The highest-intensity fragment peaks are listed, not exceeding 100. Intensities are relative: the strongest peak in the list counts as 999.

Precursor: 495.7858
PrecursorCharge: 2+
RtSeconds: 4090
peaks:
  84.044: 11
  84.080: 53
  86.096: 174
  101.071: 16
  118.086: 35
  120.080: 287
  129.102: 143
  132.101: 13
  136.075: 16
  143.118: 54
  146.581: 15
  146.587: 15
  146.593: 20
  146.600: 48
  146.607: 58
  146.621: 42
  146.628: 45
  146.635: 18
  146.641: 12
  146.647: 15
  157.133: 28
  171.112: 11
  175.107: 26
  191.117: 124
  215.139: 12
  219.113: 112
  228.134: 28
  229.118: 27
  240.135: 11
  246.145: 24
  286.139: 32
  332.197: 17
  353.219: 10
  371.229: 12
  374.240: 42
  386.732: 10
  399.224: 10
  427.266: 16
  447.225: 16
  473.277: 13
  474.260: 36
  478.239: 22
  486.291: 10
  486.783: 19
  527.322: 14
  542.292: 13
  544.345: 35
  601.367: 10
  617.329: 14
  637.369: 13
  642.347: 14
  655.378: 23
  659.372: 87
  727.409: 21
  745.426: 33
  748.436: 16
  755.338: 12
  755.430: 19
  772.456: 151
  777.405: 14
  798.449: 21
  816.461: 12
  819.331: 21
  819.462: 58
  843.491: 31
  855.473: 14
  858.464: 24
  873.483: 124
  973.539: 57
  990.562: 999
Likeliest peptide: FALDGLKQV [99%]
Molecular formula: C46H75N11O13 | Precursor error: +2.5 ppm | Backbone bonds with an ion: 7 of 8 | From protein: Stalled ribosome sensor GCN1 (GCN1, Q92616) | Protein positions: 2060-2068 | Taxon: Homo sapiens | Order taken from the database: G5-L6
Labelled peaks: 118.086: y1 +V | 246.145: y2 +Q | 374.240: y3 +K | 544.345: y5 +GL | 659.372: y6 +D | 772.456: y7 +L | 386.732: y7 2+ | 843.491: y8 +A | 219.113: b2 +FA | 332.197: b3 +L | 447.225: b4 +D | 617.329: b6 +GL | 745.426: b7 +K | 873.483: b8 +Q | 228.134: y2-H2O | 229.118: y2-NH3 | 527.322: y5-NH3 | 642.347: y6-NH3 | 755.430: y7-NH3 | 727.409: b7-H2O | 855.473: b8-H2O | 191.117: a2 | 486.783: prec-H2O 2+ | 990.562: prec | 143.118: int. GL-CO | 171.112: int. GL | 286.139: int. LDG | 399.224: int. LDGL | 427.266: int. GLKQ | 84.044: imm. Q-NH3 | 84.080: imm. K-NH3 | 86.096: imm. L/I | 101.071: imm. Q | 120.080: imm. F

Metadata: The material is from Homo sapiens. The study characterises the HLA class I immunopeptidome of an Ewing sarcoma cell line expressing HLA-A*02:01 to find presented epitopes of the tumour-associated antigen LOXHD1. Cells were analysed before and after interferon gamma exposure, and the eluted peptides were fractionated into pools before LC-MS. Sample conditions: run type: fraction series; strain: SK-N-MC expressing HLA-A*02:01; material: cells; health: Ewing sarcoma; treatment: untreated; extract: HLA class I peptides (bb7.2 immunoprecipitation); fraction: 3. Undigested sample; no protease applied. The peptides were measured on Orbitrap Fusion.